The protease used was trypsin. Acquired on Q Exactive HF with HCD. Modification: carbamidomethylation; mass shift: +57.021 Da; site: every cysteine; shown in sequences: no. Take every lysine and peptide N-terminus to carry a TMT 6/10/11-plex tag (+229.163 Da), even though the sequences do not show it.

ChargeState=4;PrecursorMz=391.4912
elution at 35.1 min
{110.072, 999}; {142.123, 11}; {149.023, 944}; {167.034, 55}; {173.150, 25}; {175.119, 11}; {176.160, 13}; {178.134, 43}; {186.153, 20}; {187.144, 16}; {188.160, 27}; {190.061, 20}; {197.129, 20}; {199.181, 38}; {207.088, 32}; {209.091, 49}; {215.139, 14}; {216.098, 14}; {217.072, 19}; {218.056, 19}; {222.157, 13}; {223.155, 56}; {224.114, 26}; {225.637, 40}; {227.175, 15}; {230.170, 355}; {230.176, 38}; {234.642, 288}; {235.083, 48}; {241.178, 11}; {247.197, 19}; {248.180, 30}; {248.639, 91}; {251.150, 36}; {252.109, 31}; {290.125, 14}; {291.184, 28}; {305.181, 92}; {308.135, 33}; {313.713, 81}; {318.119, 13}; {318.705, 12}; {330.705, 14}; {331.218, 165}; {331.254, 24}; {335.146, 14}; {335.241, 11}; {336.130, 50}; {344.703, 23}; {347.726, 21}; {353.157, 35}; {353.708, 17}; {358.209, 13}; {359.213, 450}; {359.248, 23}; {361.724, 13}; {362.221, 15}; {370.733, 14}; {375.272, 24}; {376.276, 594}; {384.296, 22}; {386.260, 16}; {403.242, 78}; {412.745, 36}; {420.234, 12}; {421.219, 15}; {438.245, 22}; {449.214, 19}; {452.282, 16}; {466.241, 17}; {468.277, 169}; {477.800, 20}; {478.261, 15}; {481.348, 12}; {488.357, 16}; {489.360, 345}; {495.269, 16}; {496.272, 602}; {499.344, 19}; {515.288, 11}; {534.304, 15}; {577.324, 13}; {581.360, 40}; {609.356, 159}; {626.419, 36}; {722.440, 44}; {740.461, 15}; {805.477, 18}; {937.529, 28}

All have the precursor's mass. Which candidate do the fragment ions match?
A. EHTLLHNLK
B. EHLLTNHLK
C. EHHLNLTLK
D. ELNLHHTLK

Answer: B

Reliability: 99%
Explained peaks:
* 110.072 = H immonium
* 187.144 = internal LT-CO
* 197.129 = internal LT-H2O
* 199.181 = internal LL-CO
* 215.139 = internal LT
* 216.098 = internal TN
* 223.155 = internal HL-CO
* 224.114 = internal NH-CO
* 227.175 = internal LL
* 230.170 = tag ion
* 248.639 = b2++
* 251.150 = internal HL
* 252.109 = internal NH
* 305.181 = b3++
* 313.713 = y3++
* 331.218 = a1
* 335.146 = internal TNH-H2O
* 353.157 = internal TNH
* 359.213 = b1
* 359.248 = y1-NH3
* 361.724 = b4++
* 362.221 = y4-NH3++
* 370.733 = y4++
* 376.276 = y1
* 403.242 = b5-H2O++
* 412.745 = y5-NH3++
* 466.241 = internal LTNH
* 468.277 = a2
* 477.800 = y6++
* 478.261 = b2-H2O
* 489.360 = y2
* 496.272 = b2
* 581.360 = a3
* 609.356 = b3
* 626.419 = y3
* 722.440 = b4
* 740.461 = y4
* 805.477 = b5-H2O
* 937.529 = b6